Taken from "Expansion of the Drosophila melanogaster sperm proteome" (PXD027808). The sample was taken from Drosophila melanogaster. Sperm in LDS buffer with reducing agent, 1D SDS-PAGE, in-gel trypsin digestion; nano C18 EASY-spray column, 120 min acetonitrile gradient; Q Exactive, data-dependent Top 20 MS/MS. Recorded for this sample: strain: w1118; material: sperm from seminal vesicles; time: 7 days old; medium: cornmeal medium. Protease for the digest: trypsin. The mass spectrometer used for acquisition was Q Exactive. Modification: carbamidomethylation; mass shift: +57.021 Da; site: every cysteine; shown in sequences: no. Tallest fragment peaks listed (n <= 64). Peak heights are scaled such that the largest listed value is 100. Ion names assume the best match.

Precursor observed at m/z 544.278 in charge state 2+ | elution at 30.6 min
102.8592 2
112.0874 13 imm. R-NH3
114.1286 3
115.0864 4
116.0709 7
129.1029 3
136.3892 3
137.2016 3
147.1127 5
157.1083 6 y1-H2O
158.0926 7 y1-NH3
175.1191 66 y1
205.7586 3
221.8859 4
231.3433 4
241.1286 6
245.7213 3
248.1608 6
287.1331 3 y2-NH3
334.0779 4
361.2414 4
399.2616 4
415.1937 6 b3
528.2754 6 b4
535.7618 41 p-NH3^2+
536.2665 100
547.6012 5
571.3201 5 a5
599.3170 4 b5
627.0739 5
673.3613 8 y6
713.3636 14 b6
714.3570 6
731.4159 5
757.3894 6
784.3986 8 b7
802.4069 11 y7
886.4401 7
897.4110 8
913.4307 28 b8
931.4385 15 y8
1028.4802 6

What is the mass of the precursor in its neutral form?
A neutral mass of 1086.541 Da follows from (m/z − 1.00728) × 2.

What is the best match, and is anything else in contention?
* REELANAER (99%)

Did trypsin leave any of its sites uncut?
1, on the C-terminal side of R1.

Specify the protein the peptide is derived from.
Dynein-1, subspecies f (Dhc98D, Q9VAV5), residues 1775 to 1783.